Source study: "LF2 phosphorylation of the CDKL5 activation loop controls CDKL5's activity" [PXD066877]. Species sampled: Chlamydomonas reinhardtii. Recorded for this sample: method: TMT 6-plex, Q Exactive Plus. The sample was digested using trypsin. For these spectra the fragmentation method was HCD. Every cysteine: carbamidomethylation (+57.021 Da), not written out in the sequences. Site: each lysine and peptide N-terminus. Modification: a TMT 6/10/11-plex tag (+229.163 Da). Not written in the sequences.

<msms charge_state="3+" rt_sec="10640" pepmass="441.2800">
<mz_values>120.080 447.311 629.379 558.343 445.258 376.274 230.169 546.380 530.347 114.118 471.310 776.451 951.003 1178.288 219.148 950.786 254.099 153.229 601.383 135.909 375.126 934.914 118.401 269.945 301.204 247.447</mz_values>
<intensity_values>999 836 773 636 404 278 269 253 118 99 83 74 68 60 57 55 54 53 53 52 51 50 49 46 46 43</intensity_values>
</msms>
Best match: AGSLAFVAK, secure, 99%
Molecular formula: C56[13C]8H106N12[15N]2O15; Precursor mass error: +0.8 ppm; Matched intensity: 85%; Bond coverage: 7 of 8; Observed mass: 1320.818 Da; Residues whose order the peaks leave open: G2-S3
Annotation:
y1+ 376.274
y2+ 447.311
y3+ 546.380
b1+ 301.204
b3+ 445.258
b4+ 558.343
b5+ 629.379
b6+ 776.451
a4+ 530.347
a5+ 601.383
imm F 120.080
intact tag 230.169